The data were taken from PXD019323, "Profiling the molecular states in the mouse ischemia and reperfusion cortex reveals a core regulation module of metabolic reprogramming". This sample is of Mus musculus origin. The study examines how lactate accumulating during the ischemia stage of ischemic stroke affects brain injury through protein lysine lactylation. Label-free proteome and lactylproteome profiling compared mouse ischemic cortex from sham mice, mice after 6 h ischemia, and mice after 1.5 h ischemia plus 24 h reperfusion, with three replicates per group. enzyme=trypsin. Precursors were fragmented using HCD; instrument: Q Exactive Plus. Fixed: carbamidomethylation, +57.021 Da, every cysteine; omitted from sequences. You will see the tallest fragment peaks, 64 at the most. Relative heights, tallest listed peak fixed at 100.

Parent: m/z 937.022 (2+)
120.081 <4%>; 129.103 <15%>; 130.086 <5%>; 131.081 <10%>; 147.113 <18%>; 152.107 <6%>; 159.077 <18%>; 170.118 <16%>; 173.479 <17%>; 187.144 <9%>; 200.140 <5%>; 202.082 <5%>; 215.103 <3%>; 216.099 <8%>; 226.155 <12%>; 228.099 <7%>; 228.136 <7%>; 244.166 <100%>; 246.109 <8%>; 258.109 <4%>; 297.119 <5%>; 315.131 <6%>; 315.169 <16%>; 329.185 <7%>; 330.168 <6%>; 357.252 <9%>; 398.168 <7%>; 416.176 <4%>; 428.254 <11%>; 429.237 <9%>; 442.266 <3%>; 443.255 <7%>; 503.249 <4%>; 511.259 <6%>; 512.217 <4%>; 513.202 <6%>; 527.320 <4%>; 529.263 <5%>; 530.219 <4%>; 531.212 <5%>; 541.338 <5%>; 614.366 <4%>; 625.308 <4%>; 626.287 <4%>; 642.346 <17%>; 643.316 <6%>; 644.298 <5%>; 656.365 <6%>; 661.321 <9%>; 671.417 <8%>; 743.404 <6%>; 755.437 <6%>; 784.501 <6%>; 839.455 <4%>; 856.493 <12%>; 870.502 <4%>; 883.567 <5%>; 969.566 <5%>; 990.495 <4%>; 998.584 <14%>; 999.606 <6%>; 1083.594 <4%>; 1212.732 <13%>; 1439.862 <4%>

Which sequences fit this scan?
SASSTNLK[hydroxyisobutyryl]DVLSNLIPK, probable

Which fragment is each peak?
244.17 (y2); 147.11 (y1); 159.08 (b2); 315.17 (LSN internal); 129.10 (y1-H2O); 998.58 (y9); 1212.73 (y10); 226.16 (y2-H2O); 428.25 (LSNL internal); 131.08 (a2); 661.32 (b7); 357.25 (y3); 429.24 (K[hydroxyisobutyryl]DV internal); 671.42 (y6); 246.11 (b3); 216.10 (TN internal); 228.14 (NL internal); 329.19 (TNL internal); 228.10 (b3-H2O); 443.26 (LK[hydroxyisobutyryl]D internal); 643.32 (b7-H2O); 784.50 (y7); 315.13 (b4-H2O); 330.17 (K[hydroxyisobutyryl]D internal); 644.30 (b7-NH3); 200.14 (NL-CO internal); 531.21 (b6-NH3); 130.09 (y1-NH3); 202.08 (SN internal); 883.57 (y8); 530.22 (b6-H2O); 1439.86 (y12); 990.50 (b9); 416.18 (b5-H2O); 442.27 (NLK[hydroxyisobutyryl] internal); 215.10 (DV internal)

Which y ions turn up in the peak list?
y1, y2, y3, y6, y7, y8, y9, y10 and y12.

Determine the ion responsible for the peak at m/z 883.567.
The m/z 883.567 peak is y8, meaning the last 8 residues (VLSNLIPK), charge 1+.

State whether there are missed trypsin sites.
It has none.